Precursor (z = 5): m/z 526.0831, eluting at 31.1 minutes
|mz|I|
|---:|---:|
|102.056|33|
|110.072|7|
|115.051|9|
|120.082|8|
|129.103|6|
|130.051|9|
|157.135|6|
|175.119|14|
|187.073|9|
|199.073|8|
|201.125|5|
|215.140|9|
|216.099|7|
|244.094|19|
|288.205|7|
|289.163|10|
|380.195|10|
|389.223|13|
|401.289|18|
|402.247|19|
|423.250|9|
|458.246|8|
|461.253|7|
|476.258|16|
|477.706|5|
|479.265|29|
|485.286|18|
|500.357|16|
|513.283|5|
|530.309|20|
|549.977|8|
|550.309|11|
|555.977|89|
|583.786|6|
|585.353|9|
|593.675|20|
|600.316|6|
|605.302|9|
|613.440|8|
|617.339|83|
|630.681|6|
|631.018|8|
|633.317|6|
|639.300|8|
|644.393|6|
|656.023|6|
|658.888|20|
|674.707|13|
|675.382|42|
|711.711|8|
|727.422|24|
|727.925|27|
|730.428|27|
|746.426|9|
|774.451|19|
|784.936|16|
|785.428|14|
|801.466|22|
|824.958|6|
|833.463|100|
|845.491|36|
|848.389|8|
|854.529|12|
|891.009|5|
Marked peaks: 175.119 -> y1 | 288.205 -> y2 | 401.289 -> y3 | 500.357 -> y4 | 613.440 -> y5 | 585.353 -> y10^2 | 658.888 -> y11^2 | 727.422 -> y12^2 | 485.286 -> y12^3 | 784.936 -> y13^2 | 833.463 -> y14^2 | 555.977 -> y14^3 | 593.675 -> y15^3 | 674.707 -> y18^3 | 389.223 -> b3 | 476.258 -> b4 | 605.302 -> b5 | 848.389 -> b8 | 824.958 -> y14-NH3^2 | 458.246 -> b4-H2O | 513.283 -> precursor-CH4SO^5 | 115.051 -> int. GG | 187.073 -> int. EG | 201.125 -> int. LS | 244.094 -> int. EGG | 102.056 -> imm E | 110.072 -> imm H | 120.082 -> imm F | 727.925 -> y12^2 M+1
Suggested sequence: KM[Oxidation]LSEGGEIPDHFGRDEVLVILR (firm)
Formula: C115H188N32O36S; Theoretical neutral mass: 2625.3585 Da; Mass error: +7.8 ppm; Explained intensity: 52%; Bonds covered: 14 of 22; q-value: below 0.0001; Measured neutral mass: 2625.379 Da
Probable co-eluting peptide: ELHVPVVALSQLNR/3 at m/z 525.64, with 289.163 -> y2 | 380.195 -> b3 | 402.247 -> y3 | 479.265 -> b4 | 530.309 -> y4 | 617.339 -> y5 | 675.382 -> b6 | 730.428 -> y6 | 774.451 -> b7 | 801.466 -> y7 | 845.491 -> b8

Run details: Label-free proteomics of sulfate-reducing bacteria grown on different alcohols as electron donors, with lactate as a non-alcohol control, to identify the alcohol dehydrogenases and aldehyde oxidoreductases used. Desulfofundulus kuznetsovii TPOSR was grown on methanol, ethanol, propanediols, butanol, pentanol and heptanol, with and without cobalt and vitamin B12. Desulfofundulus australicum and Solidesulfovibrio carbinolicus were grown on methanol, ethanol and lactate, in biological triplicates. Recorded for this sample: material: cells; genotype: wild type; treatment: electron donor: methanol; dose: 20 mM; medium: sulfate basal medium with cobalt and vitamin B12; time: mid-exponential phase. The peptides come from proteins digested with trypsin. Precursors were fragmented using HCD; instrument: Orbitrap Exploris 480.